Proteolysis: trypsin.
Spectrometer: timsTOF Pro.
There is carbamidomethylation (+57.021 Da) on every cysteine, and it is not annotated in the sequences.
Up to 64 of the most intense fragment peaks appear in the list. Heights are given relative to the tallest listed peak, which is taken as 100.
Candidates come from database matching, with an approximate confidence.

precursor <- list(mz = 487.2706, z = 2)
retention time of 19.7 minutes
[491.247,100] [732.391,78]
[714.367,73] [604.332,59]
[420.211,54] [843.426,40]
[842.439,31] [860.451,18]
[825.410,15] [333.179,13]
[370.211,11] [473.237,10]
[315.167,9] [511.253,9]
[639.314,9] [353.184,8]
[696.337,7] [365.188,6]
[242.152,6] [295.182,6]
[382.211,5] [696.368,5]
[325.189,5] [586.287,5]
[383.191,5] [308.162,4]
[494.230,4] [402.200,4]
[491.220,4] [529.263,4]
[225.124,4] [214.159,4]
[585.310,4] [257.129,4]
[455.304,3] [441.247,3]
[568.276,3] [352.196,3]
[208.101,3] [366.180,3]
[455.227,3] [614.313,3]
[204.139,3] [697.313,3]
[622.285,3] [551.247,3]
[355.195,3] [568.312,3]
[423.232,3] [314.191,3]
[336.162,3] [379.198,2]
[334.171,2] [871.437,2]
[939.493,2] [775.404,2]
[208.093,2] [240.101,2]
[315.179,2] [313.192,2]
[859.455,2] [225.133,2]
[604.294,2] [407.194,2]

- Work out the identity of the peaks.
  y3 at 333.179; y4 at 420.211; y5 at 491.247; y6 at 604.332; y7 at 732.391; y8 at 860.451; b2 at 242.152; b3 at 370.211; y3-18 at 315.167; y4-18 at 402.200; y5-18 at 473.237; y8-18 at 842.439; y8-17 at 843.426; b2-17 at 225.124; b3-18 at 352.196; b3-17 at 353.184; a2 at 214.159; internal QQIA at 441.247

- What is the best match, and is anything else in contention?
  #1 LQQIASEGK	99%

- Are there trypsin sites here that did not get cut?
  Missed sites: 0.